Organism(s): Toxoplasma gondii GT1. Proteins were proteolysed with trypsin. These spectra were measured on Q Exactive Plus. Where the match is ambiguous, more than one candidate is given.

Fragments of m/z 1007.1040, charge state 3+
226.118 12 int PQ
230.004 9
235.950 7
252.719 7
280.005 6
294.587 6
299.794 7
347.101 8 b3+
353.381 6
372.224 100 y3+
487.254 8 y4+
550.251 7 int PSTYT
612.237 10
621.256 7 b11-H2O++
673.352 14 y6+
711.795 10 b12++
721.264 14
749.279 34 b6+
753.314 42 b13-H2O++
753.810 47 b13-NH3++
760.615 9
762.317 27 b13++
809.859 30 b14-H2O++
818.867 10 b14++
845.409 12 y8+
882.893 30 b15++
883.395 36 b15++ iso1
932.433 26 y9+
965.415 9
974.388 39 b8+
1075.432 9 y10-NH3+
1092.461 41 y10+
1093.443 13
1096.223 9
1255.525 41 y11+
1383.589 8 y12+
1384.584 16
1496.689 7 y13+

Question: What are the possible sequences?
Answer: C(+57.02)GEQHHPQPSTYTLQYC(+57.02)SGDSVDPQK
Assignment confidence: 0.99
Next best: none